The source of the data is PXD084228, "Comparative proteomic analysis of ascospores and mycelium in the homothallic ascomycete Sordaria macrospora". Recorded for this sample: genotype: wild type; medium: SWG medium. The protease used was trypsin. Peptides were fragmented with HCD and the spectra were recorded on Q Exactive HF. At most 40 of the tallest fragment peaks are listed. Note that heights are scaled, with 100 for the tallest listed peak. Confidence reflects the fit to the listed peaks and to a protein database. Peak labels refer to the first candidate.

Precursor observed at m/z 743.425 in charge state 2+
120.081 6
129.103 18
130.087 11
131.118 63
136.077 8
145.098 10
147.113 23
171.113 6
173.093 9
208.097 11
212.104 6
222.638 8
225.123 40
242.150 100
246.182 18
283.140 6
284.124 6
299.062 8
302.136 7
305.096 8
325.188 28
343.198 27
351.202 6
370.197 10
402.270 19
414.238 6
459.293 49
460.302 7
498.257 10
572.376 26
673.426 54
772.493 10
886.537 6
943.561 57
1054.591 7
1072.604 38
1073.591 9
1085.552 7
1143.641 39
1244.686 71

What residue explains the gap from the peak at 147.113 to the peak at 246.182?
With a residue mass of 99.068, valine (V) matches the gap of 99.069.

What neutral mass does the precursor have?
Using (m/z − 1.00728) × 2, the mass is 1484.835 Da.

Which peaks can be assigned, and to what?
* 147.113 = y1 +K
* 246.182 = y2 +V
* 402.270 = y4 +GV
* 459.293 = y5 +G
* 572.376 = y6 +I
* 673.426 = y7 +T
* 772.493 = y8 +V
* 886.537 = y9 +N
* 943.561 = y10 +G
* 1072.604 = y11 +E
* 1143.641 = y12 +A
* 1244.686 = y13 +T
* 242.150 = b2 +LQ
* 343.198 = b3 +T
* 414.238 = b4 +A
* 129.103 = y1-H2O
* 130.087 = y1-NH3
* 1054.591 = y11-H2O
* 225.123 = b2-NH3
* 325.188 = b3-H2O
* 145.098 = internal-TA-CO
* 171.113 = internal-IG
* 173.093 = internal-TA
* 284.124 = internal-TAE-H2O
* 302.136 = internal-TAE

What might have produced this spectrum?
LQTAEGNVTIGGVVK
Match confidence: 90%
Other contenders: none

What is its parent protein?
Mitochondrial carnitine carrier (SMACR_00798, A0A8S9A0L0), residues 283 to 297.

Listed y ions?
y1, y2, y4, y5, y6, y7, y8, y9, y10, y11, y12 and y13.

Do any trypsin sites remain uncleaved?
No, none.